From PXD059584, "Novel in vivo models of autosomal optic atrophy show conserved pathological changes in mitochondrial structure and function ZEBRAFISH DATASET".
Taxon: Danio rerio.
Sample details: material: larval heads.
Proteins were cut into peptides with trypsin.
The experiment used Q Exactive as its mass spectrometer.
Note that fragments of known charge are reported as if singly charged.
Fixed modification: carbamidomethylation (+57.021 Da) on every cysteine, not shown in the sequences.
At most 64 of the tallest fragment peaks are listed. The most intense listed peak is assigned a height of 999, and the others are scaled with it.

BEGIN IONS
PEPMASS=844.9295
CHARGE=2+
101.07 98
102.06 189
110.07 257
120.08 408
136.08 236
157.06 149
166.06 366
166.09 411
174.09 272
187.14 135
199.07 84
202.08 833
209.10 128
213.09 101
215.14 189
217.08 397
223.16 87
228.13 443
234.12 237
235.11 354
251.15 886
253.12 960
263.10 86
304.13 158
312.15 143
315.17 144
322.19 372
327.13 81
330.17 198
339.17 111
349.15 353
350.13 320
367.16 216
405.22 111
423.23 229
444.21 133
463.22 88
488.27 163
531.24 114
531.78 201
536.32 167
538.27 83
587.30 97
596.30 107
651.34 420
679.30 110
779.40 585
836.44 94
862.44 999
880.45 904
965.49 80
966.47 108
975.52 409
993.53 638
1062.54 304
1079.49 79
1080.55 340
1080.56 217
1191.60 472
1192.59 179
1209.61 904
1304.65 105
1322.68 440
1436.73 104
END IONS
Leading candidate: IHATLDQTLSELNSF, probability 0.99
Monoisotopic mass: 1687.8417 Da
Error: +1.6 ppm
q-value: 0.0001
Protein: Tropomyosin 3 (tpm3, A0A2R8Q650)
Residues: 270-284
Organism: Danio rerio
Assigned peaks: b8-H2O = 862.44, y2 = 253.12, b8 = 880.45, b11 = 1209.61, b2 = 251.15, internal NS = 202.08, b9 = 993.53, b7 = 779.40, b11-H2O = 1191.60, internal LN = 228.13, b12 = 1322.68, b6 = 651.34, y1 = 166.09, b9-H2O = 975.52, F immonium = 120.08, internal SE = 217.08, b3 = 322.19, y2-H2O = 235.11, y3-H2O = 349.15, y3-NH3 = 350.13, b10-H2O = 1062.54, internal NS-CO = 174.09, H immonium = 110.07, b4 = 423.23, b10 = 1080.56, y3 = 367.16, b10-H2O(2+) = 531.78, internal TLD = 330.17, internal TL = 215.14, E immonium = 102.06, b11-NH3 = 1192.59, b5 = 536.32, b9-H2O(2+) = 488.27, internal LNS = 315.17, internal TLD-H2O = 312.15, internal TL-CO = 187.14, internal SELN = 444.21, internal HA = 209.10, b4-H2O = 405.22, b11-H2O(2+) = 596.30, b13 = 1436.73, Q immonium = 101.07, y4-NH3 = 463.22, a2 = 223.16, internal SE-H2O = 199.07